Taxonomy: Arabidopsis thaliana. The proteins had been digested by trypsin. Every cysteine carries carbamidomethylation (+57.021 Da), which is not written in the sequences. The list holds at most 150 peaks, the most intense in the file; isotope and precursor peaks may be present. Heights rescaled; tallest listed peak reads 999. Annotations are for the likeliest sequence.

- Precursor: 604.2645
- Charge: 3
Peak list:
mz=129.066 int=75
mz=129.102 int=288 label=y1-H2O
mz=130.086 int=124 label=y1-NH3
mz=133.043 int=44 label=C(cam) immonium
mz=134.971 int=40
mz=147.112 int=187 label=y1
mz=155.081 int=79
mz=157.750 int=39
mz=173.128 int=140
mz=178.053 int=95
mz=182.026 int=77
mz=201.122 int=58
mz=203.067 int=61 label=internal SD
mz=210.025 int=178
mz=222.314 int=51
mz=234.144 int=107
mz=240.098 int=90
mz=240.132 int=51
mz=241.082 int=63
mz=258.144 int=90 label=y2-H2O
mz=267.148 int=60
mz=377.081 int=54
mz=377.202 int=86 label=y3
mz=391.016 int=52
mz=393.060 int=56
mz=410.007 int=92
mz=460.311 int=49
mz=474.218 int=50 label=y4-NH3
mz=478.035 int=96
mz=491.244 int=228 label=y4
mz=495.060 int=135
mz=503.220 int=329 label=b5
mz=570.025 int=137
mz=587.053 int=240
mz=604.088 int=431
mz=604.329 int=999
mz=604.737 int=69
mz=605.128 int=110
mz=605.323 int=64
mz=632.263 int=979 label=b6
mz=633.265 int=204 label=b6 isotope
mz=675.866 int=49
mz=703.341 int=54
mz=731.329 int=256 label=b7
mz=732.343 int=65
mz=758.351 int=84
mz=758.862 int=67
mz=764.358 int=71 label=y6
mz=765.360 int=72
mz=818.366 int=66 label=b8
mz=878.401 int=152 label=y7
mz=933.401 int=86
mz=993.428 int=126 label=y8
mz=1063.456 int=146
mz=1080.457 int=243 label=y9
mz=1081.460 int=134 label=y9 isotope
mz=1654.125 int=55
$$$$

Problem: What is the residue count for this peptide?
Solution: The peptide is 16 residues long.

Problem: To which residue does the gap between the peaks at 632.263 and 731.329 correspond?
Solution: The gap amounts to 99.066; the matching residue is valine (V) at residue mass 99.068.

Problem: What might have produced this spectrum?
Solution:
1) RGSSDEVSDNCINTEK (high)